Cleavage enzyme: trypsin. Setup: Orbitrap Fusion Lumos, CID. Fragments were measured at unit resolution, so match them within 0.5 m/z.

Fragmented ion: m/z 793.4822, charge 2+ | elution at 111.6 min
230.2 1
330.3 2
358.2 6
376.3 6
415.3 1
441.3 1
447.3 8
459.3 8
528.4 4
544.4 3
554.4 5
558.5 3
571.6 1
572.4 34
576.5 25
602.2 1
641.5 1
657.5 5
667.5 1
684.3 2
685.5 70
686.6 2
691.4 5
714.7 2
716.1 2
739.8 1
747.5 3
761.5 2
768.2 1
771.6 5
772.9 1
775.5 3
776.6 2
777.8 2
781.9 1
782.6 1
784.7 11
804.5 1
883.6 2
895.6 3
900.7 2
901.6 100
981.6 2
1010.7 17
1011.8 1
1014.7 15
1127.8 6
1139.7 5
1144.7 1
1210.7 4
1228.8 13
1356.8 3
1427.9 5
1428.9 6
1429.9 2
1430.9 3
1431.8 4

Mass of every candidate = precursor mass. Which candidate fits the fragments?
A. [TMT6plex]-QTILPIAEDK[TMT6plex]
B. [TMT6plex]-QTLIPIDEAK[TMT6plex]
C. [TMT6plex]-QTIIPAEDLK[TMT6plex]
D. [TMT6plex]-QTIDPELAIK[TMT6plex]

[TMT6plex]-QTLIPIDEAK[TMT6plex], labeled B. Matches among the b and y ions: 14 for A, 18 for B, 12 for C and 9 for D.

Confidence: confident
Fragment ions: 376.3 -> y1 +K[TMT6plex] | 447.3 -> y2 +A | 576.5 -> y3 +E | 691.4 -> y4 +D | 901.6 -> y6 +PI | 1014.7 -> y7 +I | 1127.8 -> y8 +L | 1228.8 -> y9 +T | 358.2 -> b1 +[TMT6plex]-Q | 459.3 -> b2 +T | 572.4 -> b3 +L | 685.5 -> b4 +I | 895.6 -> b6 +PI | 1010.7 -> b7 +D | 1139.7 -> b8 +E | 558.5 -> y3-H2O | 883.6 -> y6-H2O | 441.3 -> b2-H2O | 554.4 -> b3-H2O | 667.5 -> b4-H2O | 330.3 -> a1 | 544.4 -> a3 | 657.5 -> a4 | 784.7 -> precursor-H2O++ | 686.6 -> b4 isotope | 1011.8 -> b7 isotope